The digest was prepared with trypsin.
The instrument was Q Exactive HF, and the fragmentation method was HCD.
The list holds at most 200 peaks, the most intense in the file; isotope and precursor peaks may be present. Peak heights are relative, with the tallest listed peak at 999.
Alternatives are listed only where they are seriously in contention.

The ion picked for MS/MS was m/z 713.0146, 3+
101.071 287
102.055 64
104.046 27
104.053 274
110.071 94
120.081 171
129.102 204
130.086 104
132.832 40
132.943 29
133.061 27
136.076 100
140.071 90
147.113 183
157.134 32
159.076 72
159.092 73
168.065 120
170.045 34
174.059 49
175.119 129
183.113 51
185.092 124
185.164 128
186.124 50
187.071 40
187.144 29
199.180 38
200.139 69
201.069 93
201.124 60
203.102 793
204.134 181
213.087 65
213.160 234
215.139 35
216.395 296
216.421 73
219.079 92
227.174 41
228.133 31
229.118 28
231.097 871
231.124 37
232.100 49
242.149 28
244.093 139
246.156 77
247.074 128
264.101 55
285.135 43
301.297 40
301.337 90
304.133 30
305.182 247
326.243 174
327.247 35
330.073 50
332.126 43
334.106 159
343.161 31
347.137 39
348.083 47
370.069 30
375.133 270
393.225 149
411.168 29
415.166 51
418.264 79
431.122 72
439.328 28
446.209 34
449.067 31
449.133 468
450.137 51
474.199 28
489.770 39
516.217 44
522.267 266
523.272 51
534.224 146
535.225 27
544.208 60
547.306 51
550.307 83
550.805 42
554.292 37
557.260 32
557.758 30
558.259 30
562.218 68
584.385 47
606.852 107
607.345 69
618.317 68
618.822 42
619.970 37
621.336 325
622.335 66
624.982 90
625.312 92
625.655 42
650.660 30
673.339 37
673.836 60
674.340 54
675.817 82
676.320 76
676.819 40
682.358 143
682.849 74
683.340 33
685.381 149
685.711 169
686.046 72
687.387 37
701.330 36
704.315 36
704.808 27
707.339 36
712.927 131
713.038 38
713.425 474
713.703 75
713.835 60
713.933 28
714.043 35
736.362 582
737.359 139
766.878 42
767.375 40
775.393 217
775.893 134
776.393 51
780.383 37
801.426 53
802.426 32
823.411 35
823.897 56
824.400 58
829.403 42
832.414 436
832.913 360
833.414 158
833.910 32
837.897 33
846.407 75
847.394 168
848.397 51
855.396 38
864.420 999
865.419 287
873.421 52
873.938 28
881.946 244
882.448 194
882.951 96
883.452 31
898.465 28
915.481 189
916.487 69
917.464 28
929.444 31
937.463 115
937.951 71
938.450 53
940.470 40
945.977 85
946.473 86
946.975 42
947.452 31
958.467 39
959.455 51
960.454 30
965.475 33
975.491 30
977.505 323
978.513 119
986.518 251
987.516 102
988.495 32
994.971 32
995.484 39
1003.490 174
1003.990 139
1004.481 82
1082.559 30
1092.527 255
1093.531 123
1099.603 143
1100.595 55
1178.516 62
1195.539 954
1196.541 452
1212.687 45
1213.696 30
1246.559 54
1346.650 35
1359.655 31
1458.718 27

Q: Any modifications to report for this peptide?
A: Negative.

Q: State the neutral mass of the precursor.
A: Evaluating 3 × (m/z − 1.00728) gives 2136.022 Da.

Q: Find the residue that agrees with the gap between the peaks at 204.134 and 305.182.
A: Delta = 101.048; match: threonine (T) (residue mass 101.048).

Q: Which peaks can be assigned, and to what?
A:
ion	m/z
y1 +K	147.113
y2 +G	204.134
y3 +T	305.182
y4 +I	418.264
y5 +E	547.306
y8^2 +RFQ	489.770
y9^2 +E	554.292
y10^2 +Q	618.317
y11^2 +Q	682.358
y12^2 +W	775.393
y13^2 +N	832.414
y14^2 +V	881.946
y15^2 +Q	945.977
y16^2 +D	1003.490
b2 +MD	247.074
b3 +Q	375.133
b4 +V	474.199
y1-18	129.102
y1-17	130.086
y2-18	186.124
y4-17^2	201.124
y11-17^2	673.836
y12-17^2	766.878
y13-18^2	823.411
y13-17^2	823.897
y15-17^2	937.463
y16-17^2	994.971
a2	219.079
a3	347.137
a4	446.209
parent-17^3	707.339
int. DQV	343.161
Q immonium	101.071
E immonium	102.055
M immonium	104.053
F immonium	120.081
W immonium	159.092
y10^2 iso1	618.822
y11-17^2 iso1	674.340
y12-17^2 iso1	767.375
y12^2 iso1	775.893
y12^2 iso2	776.393
y13-17^2 iso1	824.400
y13^2 iso1	832.913
y13^2 iso2	833.414
y13^2 iso3	833.910
y14^2 iso1	882.448
y14^2 iso2	882.951
y14^2 iso3	883.452
y15^2 iso1	946.473
y15^2 iso2	946.975
y16^2 iso1	1003.990

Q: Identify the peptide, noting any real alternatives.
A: MDQVNWQQERFQEITGK - probable, 90%
Likely interfering peptide: TECDIQDVEFAR/2 at m/z 713.32, with y1 175.119, b2 231.097, y2 246.156, b3 334.106, y3 393.225, b4 449.133, y4 522.267, b5 562.218, y5 621.336, y6 736.362, y7 864.420, y8 977.505, y9 1092.527, y10 1195.539